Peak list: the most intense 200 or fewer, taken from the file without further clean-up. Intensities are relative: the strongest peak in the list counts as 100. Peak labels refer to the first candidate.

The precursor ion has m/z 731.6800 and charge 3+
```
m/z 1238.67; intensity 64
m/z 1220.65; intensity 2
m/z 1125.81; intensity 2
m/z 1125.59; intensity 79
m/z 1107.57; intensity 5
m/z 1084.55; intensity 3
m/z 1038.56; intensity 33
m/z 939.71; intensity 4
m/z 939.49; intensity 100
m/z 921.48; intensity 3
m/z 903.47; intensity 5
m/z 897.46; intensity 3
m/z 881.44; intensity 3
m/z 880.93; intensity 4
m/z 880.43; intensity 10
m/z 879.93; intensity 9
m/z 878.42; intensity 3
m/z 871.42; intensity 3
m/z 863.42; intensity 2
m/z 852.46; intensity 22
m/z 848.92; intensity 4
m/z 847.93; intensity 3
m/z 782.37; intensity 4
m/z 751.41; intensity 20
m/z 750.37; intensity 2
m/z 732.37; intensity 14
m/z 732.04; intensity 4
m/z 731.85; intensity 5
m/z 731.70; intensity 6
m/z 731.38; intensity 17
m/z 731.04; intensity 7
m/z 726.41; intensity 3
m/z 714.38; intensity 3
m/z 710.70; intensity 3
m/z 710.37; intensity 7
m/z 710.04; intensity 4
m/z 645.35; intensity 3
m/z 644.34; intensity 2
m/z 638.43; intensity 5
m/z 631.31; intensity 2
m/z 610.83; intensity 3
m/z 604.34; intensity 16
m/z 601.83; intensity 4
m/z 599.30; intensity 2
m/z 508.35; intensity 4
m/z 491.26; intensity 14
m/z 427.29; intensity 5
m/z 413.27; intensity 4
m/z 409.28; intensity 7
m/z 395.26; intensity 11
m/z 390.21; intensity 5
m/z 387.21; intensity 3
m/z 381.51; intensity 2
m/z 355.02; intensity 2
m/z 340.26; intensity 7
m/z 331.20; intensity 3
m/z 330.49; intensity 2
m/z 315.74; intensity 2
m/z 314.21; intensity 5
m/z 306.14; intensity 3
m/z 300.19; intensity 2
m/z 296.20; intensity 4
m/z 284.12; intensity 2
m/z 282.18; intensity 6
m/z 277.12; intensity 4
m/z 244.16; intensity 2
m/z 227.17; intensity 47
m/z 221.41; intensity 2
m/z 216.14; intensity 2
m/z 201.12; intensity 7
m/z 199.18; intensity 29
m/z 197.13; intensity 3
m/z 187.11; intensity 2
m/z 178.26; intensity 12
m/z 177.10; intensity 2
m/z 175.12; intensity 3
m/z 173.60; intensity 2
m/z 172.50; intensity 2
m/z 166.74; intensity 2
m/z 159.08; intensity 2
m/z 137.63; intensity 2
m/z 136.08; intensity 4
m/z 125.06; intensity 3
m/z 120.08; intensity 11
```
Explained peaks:
* 244.16 = y2
* 331.20 = y3
* 599.30 = y5
* 897.46 = y8
* 879.93 = y15^2
* 159.08 = b2
* 306.14 = b3
* 631.31 = b6
* 847.93 = y15-CH4SO^2
* 871.42 = y15-NH3^2
* 120.08 = immonium F
* 880.43 = y15^2 isotope
* 880.93 = y15^2 2nd isotope
* 881.44 = y15^2 3rd isotope
Interpretation: TGFEPVFNAM[Oxidation]WNALMHSPK (probable)
Elemental formula: C100H145N25O27S2 | Explained intensity: 8% | Backbone bonds with an ion: 8 of 18 | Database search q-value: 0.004

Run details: Proteins were subjected to digestion with trypsin. Frag. method: HCD.